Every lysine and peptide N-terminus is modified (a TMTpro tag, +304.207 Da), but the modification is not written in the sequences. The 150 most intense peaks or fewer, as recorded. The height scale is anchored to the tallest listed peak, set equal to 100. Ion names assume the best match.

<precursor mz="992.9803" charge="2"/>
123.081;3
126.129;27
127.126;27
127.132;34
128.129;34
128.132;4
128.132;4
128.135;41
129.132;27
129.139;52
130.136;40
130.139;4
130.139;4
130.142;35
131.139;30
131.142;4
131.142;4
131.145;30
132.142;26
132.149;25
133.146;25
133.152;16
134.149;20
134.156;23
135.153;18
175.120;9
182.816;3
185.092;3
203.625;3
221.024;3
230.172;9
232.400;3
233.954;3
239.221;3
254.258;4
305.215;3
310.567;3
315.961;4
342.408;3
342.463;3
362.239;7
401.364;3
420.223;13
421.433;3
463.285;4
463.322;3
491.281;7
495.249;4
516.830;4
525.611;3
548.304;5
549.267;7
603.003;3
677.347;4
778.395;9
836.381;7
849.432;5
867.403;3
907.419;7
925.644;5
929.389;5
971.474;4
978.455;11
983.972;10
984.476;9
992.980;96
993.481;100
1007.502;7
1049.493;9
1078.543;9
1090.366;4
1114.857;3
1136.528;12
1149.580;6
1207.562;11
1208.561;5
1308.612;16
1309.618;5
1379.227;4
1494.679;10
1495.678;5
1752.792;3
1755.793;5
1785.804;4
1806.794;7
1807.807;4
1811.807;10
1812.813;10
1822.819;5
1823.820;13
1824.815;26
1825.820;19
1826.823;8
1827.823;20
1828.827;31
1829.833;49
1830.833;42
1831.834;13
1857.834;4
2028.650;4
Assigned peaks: 126.129 (reporter ion) | 127.126 (reporter ion) | 127.132 (reporter ion) | 128.129 (reporter ion) | 128.132 (reporter ion) | 128.132 (reporter ion) | 128.135 (reporter ion) | 129.132 (reporter ion) | 129.139 (reporter ion) | 130.136 (reporter ion) | 130.139 (reporter ion) | 130.139 (reporter ion) | 130.142 (reporter ion) | 131.139 (reporter ion) | 131.142 (reporter ion) | 131.142 (reporter ion) | 131.145 (reporter ion) | 132.142 (reporter ion) | 132.149 (reporter ion) | 133.146 (reporter ion) | 133.152 (reporter ion) | 134.149 (reporter ion) | 134.156 (reporter ion) | 135.153 (reporter ion) | 175.120 (y1) | 305.215 (tag ion) | 362.239 (b1) | 420.223 (y4) | 463.285 (a2) | 491.281 (b2) | 548.304 (b3) | 549.267 (y5) | 677.347 (b4) | 778.395 (b5) | 836.381 (y8) | 849.432 (b6) | 907.419 (y9) | 978.455 (y10) | 983.972 (prec-H2O++) | 984.476 (prec-H2O++ isotope) | 992.980 (prec++) | 993.481 (prec++ isotope) | 1007.502 (b8) | 1049.493 (y11) | 1078.543 (b9) | 1136.528 (y12) | 1149.580 (b10) | 1207.562 (y13) | 1208.561 (y13 isotope) | 1308.612 (y14) | 1309.618 (y14 isotope) | 1494.679 (y16) | 1495.678 (y16 isotope)
ID: GEGETASAAAGTEEGTSR
ID confidence: confident, 99%
Alternatives: none in contention
Modified residues: only the fixed ones
Elemental formula: C72[13C]7H130N22[15N]2O35
Calculated mass: 1983.9306 Da
Error: +7.8 ppm
Share of listed intensity explained: 72%
Cleavages seen: 13 of 17
Organism: Mus musculus
Neutral mass: 1983.946 Da

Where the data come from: Sampled organism(s): Mus musculus. Sample conditions: run type: fraction series; material: hippocampus; fraction: 9. For digestion, trypsin was used. Fragmentation: HCD; instrument: Orbitrap Exploris 480.